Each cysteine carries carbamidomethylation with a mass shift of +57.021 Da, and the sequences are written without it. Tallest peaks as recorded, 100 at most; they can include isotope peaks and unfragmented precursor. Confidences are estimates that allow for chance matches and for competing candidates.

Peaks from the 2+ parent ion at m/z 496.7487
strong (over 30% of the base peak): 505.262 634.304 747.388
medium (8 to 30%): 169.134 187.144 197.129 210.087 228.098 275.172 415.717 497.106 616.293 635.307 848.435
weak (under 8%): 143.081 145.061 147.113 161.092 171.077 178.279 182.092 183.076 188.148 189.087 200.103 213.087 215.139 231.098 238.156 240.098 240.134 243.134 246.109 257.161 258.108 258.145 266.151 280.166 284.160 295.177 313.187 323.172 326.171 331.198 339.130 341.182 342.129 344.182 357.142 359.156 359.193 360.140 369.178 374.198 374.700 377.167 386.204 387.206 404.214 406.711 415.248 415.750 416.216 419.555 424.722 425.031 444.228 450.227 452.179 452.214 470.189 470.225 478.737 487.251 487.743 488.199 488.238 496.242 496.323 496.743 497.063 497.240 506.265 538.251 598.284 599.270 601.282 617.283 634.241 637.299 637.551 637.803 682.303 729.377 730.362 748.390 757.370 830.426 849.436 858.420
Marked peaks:
ion	m/z
b2	145.061
y1	147.113
ST-CO internal	161.092
ST-H2O internal	171.077
TI-CO internal	187.144
TI-CO internal iso1	188.148
ST internal	189.087
TI-H2O internal	197.129
ET-H2O internal	213.087
TI internal	215.139
b3-H2O	228.098
ET internal	231.098
EQ-H2O internal	240.098
IE internal	243.134
b3	246.109
y2-H2O	257.161
EQ internal	258.108
y2-NH3	258.145
y2	275.172
TIE-H2O internal	326.171
a4	331.198
b4-H2O	341.182
ETE-H2O internal	342.129
TIE internal	344.182
TEQ internal	359.156
b4	359.193
ETE internal	360.140
y6²⁺	374.198
y6²⁺ iso1	374.700
y3-H2O	386.204
y3-H2O iso1	387.206
y3	404.214
y7-H2O²⁺	415.717
y7-H2O²⁺ iso1	416.216
y7²⁺	424.722
b5-H2O	470.225
y4-H2O	487.251
p-H2O²⁺	487.743
ETEQ internal	488.199
b5	488.238
y4	505.262
y4 iso1	506.265
y5-H2O	616.293
y5-NH3	617.283
y5	634.304
y5 iso1	635.307
y6-H2O	729.377
y6-NH3	730.362
y6	747.388
y6 iso1	748.390
y7-H2O	830.426
y7	848.435
y7 iso1	849.436
Candidate sequences: {"GSTIETEQK": "99%"}
PTMs: none
Chemical formula: C40H69N11O18
Calculated monoisotopic mass: 991.4822 Da
Matched intensity: 78%
Cleavages seen: 7 of 8
Neutral mass: 991.483 Da
Residues the ladder does not order: G1-S2

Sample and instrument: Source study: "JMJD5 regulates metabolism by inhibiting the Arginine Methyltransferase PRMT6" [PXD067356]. Species in the dataset: Homo sapiens and Mus musculus. Conditions of this sample: genotype: JMJD5 wild type. Digested with trypsin. The instrument was Orbitrap Fusion Lumos, and the fragmentation method was HCD.